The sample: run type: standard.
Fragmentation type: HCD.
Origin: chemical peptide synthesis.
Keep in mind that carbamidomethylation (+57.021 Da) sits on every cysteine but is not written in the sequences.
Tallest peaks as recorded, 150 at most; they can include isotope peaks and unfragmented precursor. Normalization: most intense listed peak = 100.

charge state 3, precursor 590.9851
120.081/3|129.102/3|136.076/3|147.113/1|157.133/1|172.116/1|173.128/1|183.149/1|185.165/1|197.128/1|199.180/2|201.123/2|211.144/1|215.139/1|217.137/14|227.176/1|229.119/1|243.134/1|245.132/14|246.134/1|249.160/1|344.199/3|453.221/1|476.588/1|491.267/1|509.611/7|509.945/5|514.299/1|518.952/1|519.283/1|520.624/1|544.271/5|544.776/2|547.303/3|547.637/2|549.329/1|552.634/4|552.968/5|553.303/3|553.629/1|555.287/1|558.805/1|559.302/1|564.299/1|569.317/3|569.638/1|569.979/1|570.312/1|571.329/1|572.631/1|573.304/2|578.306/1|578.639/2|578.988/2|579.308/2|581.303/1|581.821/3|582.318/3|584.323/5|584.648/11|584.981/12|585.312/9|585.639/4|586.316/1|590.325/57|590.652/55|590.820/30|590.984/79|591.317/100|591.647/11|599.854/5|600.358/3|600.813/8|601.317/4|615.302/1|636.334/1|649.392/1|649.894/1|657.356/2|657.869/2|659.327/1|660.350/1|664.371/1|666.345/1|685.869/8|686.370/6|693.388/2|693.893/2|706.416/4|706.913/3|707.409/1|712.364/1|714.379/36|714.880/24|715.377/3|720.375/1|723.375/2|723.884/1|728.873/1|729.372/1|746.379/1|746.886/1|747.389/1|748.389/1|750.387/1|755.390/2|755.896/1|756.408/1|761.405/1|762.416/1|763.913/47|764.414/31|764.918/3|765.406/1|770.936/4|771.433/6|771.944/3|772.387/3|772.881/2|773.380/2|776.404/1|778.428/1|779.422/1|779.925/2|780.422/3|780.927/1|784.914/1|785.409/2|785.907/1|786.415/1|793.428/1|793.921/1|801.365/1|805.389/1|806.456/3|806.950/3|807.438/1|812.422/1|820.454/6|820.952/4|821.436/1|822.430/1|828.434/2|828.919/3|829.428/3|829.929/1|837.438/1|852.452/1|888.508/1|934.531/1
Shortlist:
1) MLVGGIIGGHVSDRFGR - 90%
Mods: none | Monoisotopic mass: 1769.9359 Da | Mass error: -1.4 ppm | Intensity explained: 54% | Precursor neutral mass: 1769.933 Da | Order taken from the database: G8-R17
Fragment annotation:
y10²⁺ 544.27
y11²⁺ +I 600.81
y12²⁺ +I 657.36
y13²⁺ +G 685.87
y14²⁺ +G 714.38
y14³⁺ 476.59
y15²⁺ +V 763.91
y15³⁺ 509.61
y16²⁺ +L 820.45
y16³⁺ 547.30
b2 +ML 245.13
b3 +V 344.20
b6 +GGI 571.33
b15-H2O²⁺ 761.41
a2 217.14
precursor³⁺ 590.98
int II-CO 199.18
int II 227.18
imm(F) 120.08
b2 13C 246.13
y15³⁺ 13C 509.95
y10²⁺ 13C 544.78
y16³⁺ 13C 547.64
precursor³⁺ 13C 591.32
precursor³⁺ 13C2 591.65
y11²⁺ 13C 601.32
y13²⁺ 13C 686.37
y14²⁺ 13C 714.88
y14²⁺ 13C2 715.38
y15²⁺ 13C 764.41
y15²⁺ 13C2 764.92
y16²⁺ 13C 820.95